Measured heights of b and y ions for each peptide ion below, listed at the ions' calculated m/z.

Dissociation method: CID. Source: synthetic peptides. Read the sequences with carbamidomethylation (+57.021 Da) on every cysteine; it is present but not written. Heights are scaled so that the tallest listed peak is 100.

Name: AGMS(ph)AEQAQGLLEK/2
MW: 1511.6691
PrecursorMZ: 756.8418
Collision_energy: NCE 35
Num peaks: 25
260.106 11 b3
276.155 16 y2
379.724 4 y7++
389.239 63 y3
427.105 9 b4
443.753 4 y8++
498.142 10 b5
502.324 16 y4
508.275 8 y9++
559.345 100 y5
627.184 25 b6
687.404 73 y6
692.813 35 y12++
721.323 22 y13++
758.441 2 y7
826.280 15 b8
886.499 75 y8
954.339 29 b9
1011.360 9 b10
1015.542 81 y9
1086.579 28 y10
1124.444 24 b11
1237.528 12 b12
1253.577 17 y11
1366.571 43 b13

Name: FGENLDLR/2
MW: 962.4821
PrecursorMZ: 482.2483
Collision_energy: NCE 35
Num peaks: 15
175.119 13 y1
205.097 32 b2
288.203 90 y2
334.140 20 b3
380.203 6 y6++
403.230 100 y3
408.714 3 y7++
448.183 16 b4
516.314 53 y4
561.267 18 b5
630.357 74 y5
676.294 44 b6
759.400 44 y6
789.378 4 b7
816.421 47 y7

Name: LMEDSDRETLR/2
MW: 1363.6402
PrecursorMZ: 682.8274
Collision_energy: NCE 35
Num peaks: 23
245.132 5 b2
288.203 3 y2
337.701 48 y5++
374.174 2 b3
389.251 18 y3
395.214 4 y6++
424.184 2 b7++
438.730 100 y7++
489.201 4 b4
496.244 36 y8++
518.293 17 y4
539.229 2 b9++
560.765 9 y9++
576.233 2 b5
626.285 11 y10++
674.394 67 y5
691.260 2 b6
847.361 5 b7
876.453 1 y7
976.404 19 b8
991.480 1 y8
1077.452 6 b9
1190.536 18 b10

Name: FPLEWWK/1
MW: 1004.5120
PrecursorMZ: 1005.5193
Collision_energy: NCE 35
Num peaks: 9
333.192 8 y2
358.213 4 b3
487.255 21 b4
519.271 57 y3
648.314 47 y4
673.334 67 b5
761.398 24 y5
858.451 32 y6
859.414 100 b6

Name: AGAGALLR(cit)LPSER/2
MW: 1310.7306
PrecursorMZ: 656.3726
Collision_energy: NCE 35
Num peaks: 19
257.124 1 b4
328.162 7 b5
391.194 3 y3
412.753 7 b9++
441.246 16 b6
488.246 100 y4
554.330 27 b7
556.825 2 y10++
592.343 2 y11++
601.330 65 y5
620.854 1 y12++
711.415 22 b8
758.416 40 y6
824.499 44 b9
871.500 35 y7
921.552 2 b10
984.584 15 y8
1055.621 1 y9
1137.626 2 b12

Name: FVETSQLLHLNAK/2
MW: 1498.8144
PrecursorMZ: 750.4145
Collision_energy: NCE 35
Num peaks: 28
218.150 3 y2
247.144 12 b2
332.193 20 y3
376.187 9 b3
445.277 38 y4
477.234 8 b4
512.301 2 y9++
528.280 4 b9++
562.825 23 y10++
564.266 12 b5
582.336 100 y5
584.822 2 b10++
627.346 76 y11++
641.843 3 b11++
677.362 26 b12++
692.325 7 b6
695.420 62 y6
805.409 18 b7
808.504 43 y7
918.493 20 b8
936.562 31 y8
1023.595 54 y9
1055.552 38 b9
1124.642 52 y10
1168.636 38 b10
1253.685 42 y11
1282.679 22 b11
1353.716 21 b12

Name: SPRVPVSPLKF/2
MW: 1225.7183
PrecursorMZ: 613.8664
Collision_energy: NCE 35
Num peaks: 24
294.181 16 y2
296.179 1 y5++
318.695 1 b6++
341.193 4 b3
407.265 1 y3
410.737 16 b8++
440.262 10 b4
443.773 3 y8++
467.279 11 b9++
504.318 21 y4
521.824 10 y9++
531.327 18 b10++
537.314 4 b5
570.350 10 y10++
591.350 35 y5
636.383 15 b6
690.419 1 y6
723.415 51 b7
787.471 7 y7
820.468 3 b8
886.540 2 y8
933.552 100 b9
1042.641 1 y9
1061.647 8 b10

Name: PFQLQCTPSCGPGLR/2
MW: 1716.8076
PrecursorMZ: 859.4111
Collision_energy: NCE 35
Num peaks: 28
288.203 1 y2
373.187 19 b3
422.211 1 y8++
442.277 9 y4
486.271 9 b4
499.299 14 y5
552.750 4 y10++
614.330 16 b5
616.779 5 y11++
659.329 9 y6
673.321 5 y12++
737.350 13 y13++
746.361 14 y7
774.360 17 b6
810.885 14 y14++
843.414 100 y8
875.408 9 b7
944.462 36 y9
972.461 4 b8
1059.493 4 b9
1104.492 45 y10
1219.523 5 b10
1232.551 29 y11
1276.545 6 b11
1345.635 19 y12
1430.619 1 b13
1473.694 3 y13
1543.703 8 b14

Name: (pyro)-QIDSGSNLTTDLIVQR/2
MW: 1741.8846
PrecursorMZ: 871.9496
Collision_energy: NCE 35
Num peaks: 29
303.178 30 y2
340.150 2 b3
402.246 100 y3
427.182 4 b4
484.204 3 b5
515.330 42 y4
571.236 7 b6
628.414 19 y5
630.351 1 y11++
658.862 4 y12++
685.279 9 b7
702.378 16 y13++
743.441 32 y6
759.892 24 y14++
798.363 89 b8
816.434 2 y15++
844.489 53 y7
899.411 21 b9
945.536 89 y8
1000.458 4 b10
1058.620 23 y9
1115.485 10 b11
1172.663 11 y10
1228.569 37 b12
1259.695 5 y11
1316.717 5 y12
1341.653 87 b13
1440.722 39 b14
1568.780 4 b15

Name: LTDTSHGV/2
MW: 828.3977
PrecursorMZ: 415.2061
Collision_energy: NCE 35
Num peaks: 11
215.139 39 b2
312.167 6 y3
330.166 4 b3
356.667 7 b7++
358.664 6 y7++
399.199 5 y4
431.214 2 b4
500.246 10 y5
615.273 100 y6
655.305 2 b6
716.321 18 y7

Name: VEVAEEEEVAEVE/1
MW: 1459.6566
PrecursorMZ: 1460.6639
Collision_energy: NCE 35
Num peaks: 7
657.309 2 b6
786.352 6 b7
915.394 17 b8
1014.463 39 b9
1085.500 32 b10
1214.542 81 b11
1313.611 100 b12

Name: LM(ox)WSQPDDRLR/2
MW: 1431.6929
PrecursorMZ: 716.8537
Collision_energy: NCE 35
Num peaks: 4
444.304 100 y3
559.331 50 y4
586.794 25 y9++
662.297 50 b5